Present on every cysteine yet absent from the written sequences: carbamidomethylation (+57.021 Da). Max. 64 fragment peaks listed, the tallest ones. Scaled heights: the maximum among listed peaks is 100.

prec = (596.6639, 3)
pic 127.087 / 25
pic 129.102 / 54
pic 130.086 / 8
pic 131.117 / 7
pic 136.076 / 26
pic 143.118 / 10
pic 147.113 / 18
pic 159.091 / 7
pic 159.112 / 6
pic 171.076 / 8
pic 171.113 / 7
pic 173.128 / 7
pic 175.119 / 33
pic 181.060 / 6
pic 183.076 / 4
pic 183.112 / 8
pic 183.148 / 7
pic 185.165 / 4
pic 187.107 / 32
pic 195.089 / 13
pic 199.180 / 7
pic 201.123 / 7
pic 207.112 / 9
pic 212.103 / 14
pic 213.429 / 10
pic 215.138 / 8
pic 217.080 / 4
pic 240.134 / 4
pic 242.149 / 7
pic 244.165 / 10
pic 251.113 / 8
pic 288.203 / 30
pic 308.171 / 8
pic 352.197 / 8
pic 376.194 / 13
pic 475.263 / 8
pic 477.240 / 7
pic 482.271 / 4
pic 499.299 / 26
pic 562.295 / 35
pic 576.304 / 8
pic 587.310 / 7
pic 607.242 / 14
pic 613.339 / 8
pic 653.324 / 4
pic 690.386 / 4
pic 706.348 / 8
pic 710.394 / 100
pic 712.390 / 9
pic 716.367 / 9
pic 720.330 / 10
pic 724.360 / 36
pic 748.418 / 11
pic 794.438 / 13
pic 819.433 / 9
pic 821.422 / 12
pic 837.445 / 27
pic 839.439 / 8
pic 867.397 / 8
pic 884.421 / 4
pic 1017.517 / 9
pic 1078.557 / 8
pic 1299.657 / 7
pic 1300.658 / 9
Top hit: TLHATEALLQPNPNIR
Probability: 0.99
Alternative assignments: none close
Mods: none
Monoisotopic mass: 1786.9690 Da
Precursor error: +0.5 ppm
Explained intensity: 36%
Bond coverage: 10 of 15
Taxon: Dreissena polymorpha
Peak annotations: 175.119 y1, 215.138 b2, 288.203 y2, 352.197 b3, 482.271 y4-NH3, 499.299 y4, 613.339 y5, 653.324 b6, 706.348 b7-H2O, 710.394 y6, 724.360 b7, 819.433 b8-H2O, 821.422 y7-NH3, 837.445 b8

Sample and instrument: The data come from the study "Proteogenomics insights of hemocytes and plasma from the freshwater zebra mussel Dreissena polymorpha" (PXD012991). Source organism: Dreissena polymorpha. Digestion enzyme: trypsin. Recorded on Q Exactive.